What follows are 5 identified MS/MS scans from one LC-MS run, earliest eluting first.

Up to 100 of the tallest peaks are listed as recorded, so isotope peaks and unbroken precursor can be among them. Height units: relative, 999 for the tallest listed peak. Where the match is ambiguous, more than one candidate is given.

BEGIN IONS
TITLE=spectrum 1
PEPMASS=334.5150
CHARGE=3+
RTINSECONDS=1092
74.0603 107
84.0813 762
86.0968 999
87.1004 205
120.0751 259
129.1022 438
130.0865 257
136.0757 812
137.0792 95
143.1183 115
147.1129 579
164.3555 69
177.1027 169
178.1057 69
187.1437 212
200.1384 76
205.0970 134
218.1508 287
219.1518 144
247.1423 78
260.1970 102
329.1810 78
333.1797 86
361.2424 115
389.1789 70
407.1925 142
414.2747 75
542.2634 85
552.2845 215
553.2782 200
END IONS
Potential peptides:
1. KYDYATLK [99%]
Modifications: none; Observed mass: 1000.523 Da
Fragment ions:
y1^2 74.0603
immonium K-17 84.0813
immonium L/I 86.0968
immonium L/I iso1 87.1004
y1-18 129.1022
y1-17 130.0865
immonium Y 136.0757
immonium Y iso1 137.0792
y1 147.1129
y2 260.1970
y3 361.2424
b3-18 389.1789
b3 407.1925
y4-18 414.2747

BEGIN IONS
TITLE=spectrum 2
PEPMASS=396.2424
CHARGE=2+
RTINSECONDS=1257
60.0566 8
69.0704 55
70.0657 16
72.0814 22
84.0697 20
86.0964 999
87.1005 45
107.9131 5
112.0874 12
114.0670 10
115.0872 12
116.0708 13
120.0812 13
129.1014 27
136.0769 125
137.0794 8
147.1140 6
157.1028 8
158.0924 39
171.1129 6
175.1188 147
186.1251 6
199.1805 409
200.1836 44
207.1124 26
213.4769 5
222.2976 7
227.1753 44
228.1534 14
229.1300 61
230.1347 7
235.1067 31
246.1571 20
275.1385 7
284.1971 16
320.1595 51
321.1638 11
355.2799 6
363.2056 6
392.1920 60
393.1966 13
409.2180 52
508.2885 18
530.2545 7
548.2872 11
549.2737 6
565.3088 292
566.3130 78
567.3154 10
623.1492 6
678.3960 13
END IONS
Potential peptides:
1. IIGVYAR [99%]
Modifications: none; Observed mass: 790.470 Da
Fragment ions:
immonium V 72.0814
immonium L/I 86.0964
immonium L/I iso1 87.1005
immonium R-17 112.0874
immonium Y 136.0769
immonium Y iso1 137.0794
y1-17 158.0924
internal-IG 171.1129
y1 175.1188
a2 199.1805
a2 iso1 200.1836
internal-YA-28 207.1124
b2 227.1753
y2-17 229.1300
y2-17 iso1 230.1347
internal-YA 235.1067
y2 246.1571
b3 284.1971
internal-GVY 320.1595
internal-GVY iso1 321.1638
y3-17 392.1920
y3-17 iso1 393.1966
y3 409.2180
y4 508.2885
y5-17 548.2872
y5 565.3088
y5 iso1 566.3130
y5 iso2 567.3154
y6 678.3960

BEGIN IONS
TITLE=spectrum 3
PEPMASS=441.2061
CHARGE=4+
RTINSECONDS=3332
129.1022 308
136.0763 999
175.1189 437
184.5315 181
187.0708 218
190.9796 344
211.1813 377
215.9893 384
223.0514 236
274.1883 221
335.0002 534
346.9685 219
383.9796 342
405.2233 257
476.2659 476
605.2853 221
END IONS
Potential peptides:
1. YHPHGDSSIYEAMVR [90%]
Modifications: none; Observed mass: 1760.795 Da
Fragment ions:
immonium Y 136.0763
y1 175.1189
y2 274.1883
y3 405.2233
y4 476.2659
y11-18^2 605.2853

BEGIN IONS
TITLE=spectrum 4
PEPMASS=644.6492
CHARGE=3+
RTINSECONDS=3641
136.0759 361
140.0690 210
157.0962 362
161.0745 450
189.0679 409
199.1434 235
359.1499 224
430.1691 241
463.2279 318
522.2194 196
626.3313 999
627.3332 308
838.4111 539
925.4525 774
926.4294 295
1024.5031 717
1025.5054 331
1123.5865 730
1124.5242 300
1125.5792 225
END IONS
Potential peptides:
1. GMVGSDYVVVSPDHGGVTR [90%]
Modifications: none; Observed mass: 1930.926 Da
Fragment ions:
immonium Y 136.0759
internal-VG 157.0962
a2 161.0745
b2 189.0679
internal-VV 199.1434
y9^2 463.2279
y6 626.3313
y6 iso1 627.3332
y8 838.4111
y9 925.4525
y10 1024.5031
y10 iso1 1025.5054
y11 1123.5865

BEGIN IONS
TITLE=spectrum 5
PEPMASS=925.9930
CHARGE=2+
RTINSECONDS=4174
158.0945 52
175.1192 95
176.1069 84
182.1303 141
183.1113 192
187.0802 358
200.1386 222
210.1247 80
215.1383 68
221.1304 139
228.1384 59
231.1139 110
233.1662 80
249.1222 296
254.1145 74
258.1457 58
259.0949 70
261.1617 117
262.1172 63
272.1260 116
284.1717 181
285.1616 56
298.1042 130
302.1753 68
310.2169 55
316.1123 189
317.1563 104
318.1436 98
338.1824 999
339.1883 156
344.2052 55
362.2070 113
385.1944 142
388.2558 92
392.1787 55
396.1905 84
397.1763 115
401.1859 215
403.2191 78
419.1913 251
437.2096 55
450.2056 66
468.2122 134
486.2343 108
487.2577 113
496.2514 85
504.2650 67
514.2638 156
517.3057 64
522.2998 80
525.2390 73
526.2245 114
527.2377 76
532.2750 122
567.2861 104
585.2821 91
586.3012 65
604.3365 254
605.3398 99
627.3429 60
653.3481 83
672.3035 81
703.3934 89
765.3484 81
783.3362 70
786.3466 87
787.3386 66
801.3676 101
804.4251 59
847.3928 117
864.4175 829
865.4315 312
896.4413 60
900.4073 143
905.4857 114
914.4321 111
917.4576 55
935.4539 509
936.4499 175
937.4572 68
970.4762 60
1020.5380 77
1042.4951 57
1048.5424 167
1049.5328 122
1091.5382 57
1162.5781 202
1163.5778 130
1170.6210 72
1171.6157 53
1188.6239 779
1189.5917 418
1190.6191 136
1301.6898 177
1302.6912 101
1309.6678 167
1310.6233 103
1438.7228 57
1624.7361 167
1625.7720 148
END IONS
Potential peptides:
1. FTSTILPADTTVSELQK [99%]
Modifications: none; Observed mass: 1849.971 Da
Fragment ions:
a2 221.1304
b2-18 231.1139
b2 249.1222
y2-17 258.1457
b3-18 318.1436
y3 388.2558
internal-TSTI 403.2191
b4-18 419.1913
b4 437.2096
y4 517.3057
b5-18 532.2750
y11-17^2 586.3012
y5 604.3365
y5 iso1 605.3398
y6 703.3934
y8 905.4857
y9 1020.5380
y10 1091.5382
y11-18 1170.6210
y11-18 iso1 1171.6157
y11 1188.6239
y12 1301.6898
y12 iso1 1302.6912

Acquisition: Species in the dataset: Streptococcus pneumoniae TIGR4 and Streptococcus pneumoniae D39. Filtered lysates separated on Superdex 75 SEC; fractions 4-5 concentrated (10 kDa cutoff), run on 12% SDS-PAGE, Coomassie-stained bands excised and trypsin-digested; LC-MS/MS on Q Exactive HF. Sample conditions: strain: TIGR4; genotype: wild type; material: cell lysate; extract: size-exclusion fractions 4-5, >10 kDa, SDS-PAGE band. For digestion, trypsin was used. The experiment used Q Exactive HF as its mass spectrometer.